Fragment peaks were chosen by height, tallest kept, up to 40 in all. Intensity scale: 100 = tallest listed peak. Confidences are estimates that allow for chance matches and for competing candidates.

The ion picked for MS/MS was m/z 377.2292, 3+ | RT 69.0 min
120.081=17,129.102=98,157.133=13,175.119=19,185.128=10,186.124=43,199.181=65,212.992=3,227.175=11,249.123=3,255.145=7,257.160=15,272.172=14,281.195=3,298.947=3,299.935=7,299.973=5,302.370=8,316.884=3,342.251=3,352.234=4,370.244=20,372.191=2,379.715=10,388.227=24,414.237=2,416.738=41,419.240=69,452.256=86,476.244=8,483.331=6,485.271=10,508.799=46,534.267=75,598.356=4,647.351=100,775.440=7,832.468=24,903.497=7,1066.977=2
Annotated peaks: 647.351 -> y5; 452.256 -> y8++; 534.267 -> y4; 419.240 -> y3; 199.181 -> a2; 508.799 -> y9++; 186.124 -> internal-GK; 416.738 -> y7++; 832.468 -> y7; 388.227 -> y6++; 370.244 -> internal-LAGK; 175.119 -> y1; 120.081 -> immonium F; 257.160 -> internal-AGK; 272.172 -> y2; 157.133 -> internal-LA-CO; 227.175 -> b2; 379.715 -> y6-NH3++; 185.128 -> internal-LA; 255.145 -> y2-NH3; 903.497 -> y8; 775.440 -> y6; 483.331 -> b5; 414.237 -> internal-GKID
Proposed peptides:
1. ILAGKIDFPR | almost certain
Modified residues: none; Elemental formula: C53H88N14O13; Theoretical neutral mass: 1128.6655 Da; Residues whose order the peaks leave open: none

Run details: The sample originates from Homo sapiens. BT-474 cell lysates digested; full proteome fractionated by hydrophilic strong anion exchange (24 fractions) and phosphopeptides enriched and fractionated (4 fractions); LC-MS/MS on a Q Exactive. Sample details: material: cultured breast cancer cells. The peptides come from proteins digested with trypsin. These are HCD spectra.